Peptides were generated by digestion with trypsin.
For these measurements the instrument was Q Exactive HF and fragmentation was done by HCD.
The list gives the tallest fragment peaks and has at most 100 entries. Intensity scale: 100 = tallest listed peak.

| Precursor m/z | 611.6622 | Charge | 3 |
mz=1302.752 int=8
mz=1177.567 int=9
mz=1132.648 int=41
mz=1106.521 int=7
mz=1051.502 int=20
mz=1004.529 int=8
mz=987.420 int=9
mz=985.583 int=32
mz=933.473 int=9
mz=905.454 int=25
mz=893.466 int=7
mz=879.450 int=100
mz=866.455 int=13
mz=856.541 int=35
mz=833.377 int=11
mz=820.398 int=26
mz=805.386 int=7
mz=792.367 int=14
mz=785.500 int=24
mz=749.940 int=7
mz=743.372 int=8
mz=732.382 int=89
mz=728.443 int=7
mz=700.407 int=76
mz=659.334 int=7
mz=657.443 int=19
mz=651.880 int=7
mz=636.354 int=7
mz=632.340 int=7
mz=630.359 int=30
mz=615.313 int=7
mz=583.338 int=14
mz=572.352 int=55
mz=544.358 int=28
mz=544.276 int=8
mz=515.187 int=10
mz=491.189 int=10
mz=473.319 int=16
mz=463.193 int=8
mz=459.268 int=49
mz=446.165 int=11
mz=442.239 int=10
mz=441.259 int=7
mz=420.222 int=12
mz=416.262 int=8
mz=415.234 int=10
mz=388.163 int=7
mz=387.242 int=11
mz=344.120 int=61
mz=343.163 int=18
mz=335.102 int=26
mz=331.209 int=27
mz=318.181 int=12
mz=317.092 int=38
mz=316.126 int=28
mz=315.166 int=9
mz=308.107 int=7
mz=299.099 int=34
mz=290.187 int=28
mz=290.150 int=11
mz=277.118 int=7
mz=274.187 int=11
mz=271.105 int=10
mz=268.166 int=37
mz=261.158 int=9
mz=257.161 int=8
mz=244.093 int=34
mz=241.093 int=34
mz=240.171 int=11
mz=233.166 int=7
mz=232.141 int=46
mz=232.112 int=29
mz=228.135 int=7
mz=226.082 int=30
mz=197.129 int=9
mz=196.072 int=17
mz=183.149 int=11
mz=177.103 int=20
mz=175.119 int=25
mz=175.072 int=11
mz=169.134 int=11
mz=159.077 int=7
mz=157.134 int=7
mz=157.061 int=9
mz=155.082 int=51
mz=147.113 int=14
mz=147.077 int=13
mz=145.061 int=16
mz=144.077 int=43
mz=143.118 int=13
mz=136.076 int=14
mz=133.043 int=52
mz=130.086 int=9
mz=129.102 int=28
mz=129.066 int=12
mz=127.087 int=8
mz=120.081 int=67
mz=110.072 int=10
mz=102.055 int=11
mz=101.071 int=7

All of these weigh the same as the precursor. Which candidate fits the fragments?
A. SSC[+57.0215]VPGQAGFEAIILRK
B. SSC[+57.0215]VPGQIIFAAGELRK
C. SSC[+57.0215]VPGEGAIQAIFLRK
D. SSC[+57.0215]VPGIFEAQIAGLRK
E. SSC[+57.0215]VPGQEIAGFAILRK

D fits best.

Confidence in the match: 0.99
Fragment ions: 101.071 = immonium Q, 102.055 = immonium E, 120.081 = immonium F, 129.102 = y1-H2O, 130.086 = y1-NH3, 133.043 = immonium C(cam), 147.077 = a2, 147.113 = y1, 157.061 = b2-H2O, 175.072 = b2, 268.166 = int(PGI), 317.092 = b3-H2O, 318.181 = int(GIF), 335.102 = b3, 415.234 = int(PGIF), 473.319 = y4, 544.276 = int(PGIFE), 544.358 = y5, 615.313 = int(PGIFEA), 651.880 = y12++, 657.443 = y6, 700.407 = y13++, 749.940 = y14++, 785.500 = y7, 856.541 = y8, 985.583 = y9, 1132.648 = y10, 1302.752 = y12